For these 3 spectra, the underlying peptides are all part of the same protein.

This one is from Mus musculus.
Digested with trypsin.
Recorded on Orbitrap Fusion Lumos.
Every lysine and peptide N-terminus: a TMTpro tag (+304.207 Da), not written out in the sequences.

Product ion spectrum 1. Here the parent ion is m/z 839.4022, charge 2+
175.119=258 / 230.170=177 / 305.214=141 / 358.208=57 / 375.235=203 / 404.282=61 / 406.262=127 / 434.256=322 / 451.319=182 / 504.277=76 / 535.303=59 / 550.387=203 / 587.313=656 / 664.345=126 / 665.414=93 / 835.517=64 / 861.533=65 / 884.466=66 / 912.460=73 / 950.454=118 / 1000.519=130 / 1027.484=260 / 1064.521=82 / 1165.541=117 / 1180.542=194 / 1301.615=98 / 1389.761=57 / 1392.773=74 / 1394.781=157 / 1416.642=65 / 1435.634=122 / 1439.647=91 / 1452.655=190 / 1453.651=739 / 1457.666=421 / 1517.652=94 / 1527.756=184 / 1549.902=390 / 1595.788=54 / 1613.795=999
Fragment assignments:
175.119,y1+
375.235,y3+
504.277,y4+
434.256,b1+
535.303,b2+
664.345,b3+
912.460,b5+
1027.484,b6+
358.208,y3-NH3+
587.313,y5-CH4SO+
950.454,y8-CH4SO+
1180.542,y10-CH4SO+
406.262,a1+
884.466,a5+
305.214,tag ion
Peptide call: ETETFDM[Oxidation]ESLR
How sure: very strong, 99%

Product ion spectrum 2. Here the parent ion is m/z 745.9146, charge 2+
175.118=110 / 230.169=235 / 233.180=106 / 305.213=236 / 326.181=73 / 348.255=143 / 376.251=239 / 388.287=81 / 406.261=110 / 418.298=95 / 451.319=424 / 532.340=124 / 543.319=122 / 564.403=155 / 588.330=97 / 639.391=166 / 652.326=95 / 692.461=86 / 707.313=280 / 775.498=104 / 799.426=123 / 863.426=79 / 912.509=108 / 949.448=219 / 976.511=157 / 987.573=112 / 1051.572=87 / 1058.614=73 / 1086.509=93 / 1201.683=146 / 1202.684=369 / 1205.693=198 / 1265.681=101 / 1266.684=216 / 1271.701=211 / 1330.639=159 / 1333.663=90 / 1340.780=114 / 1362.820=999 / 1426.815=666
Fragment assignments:
451.319,y1+
564.403,y2+
692.461,y3+
376.251,b1+
652.326,b3+
775.498,y4-CH4SO+
1051.572,y6-CH4SO+
588.330,b3-CH4SO+
863.426,b5-CH4SO+
976.511,b6-CH4SO+
348.255,a1+
305.213,tag ion
Peptide call: AM[Oxidation]EM[Oxidation]QIK
How sure: very strong, 99%

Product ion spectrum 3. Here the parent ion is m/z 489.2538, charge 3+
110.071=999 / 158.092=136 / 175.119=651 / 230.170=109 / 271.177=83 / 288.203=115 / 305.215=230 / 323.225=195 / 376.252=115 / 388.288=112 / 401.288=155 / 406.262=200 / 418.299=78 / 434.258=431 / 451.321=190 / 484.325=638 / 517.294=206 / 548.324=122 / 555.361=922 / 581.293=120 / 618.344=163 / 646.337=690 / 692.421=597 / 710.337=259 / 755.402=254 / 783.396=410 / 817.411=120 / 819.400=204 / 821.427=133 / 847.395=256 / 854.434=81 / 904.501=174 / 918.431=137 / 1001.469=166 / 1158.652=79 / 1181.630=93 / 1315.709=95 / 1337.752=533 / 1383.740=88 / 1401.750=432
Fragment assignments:
175.119,y1+
288.203,y2+
401.288,y3+
548.324,y4+
434.258,b1+
581.293,b2+
710.337,b3+
847.395,b4+
918.431,b5+
158.092,y1-NH3+
271.177,y2-NH3+
484.325,y4-CH4SO+
555.361,y5-CH4SO+
692.421,y6-CH4SO+
517.294,b2-CH4SO+
646.337,b3-CH4SO+
783.396,b4-CH4SO+
854.434,b5-CH4SO+
1001.469,b6-CH4SO+
406.262,a1+
819.400,a4+
110.071,Imm-H
305.215,tag ion
Peptide call: EM[Oxidation]EHAM[Oxidation]LIR
How sure: very strong, 99%

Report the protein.
Serine/threonine-protein kinase TAO3 (Taok3, Q8BYC6).

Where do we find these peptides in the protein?
EMEHAMLIR (643-651), AMEMQIK (714-720), ETETFDMESLR (871-881).

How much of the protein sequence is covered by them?
27 of 898 residues (3%).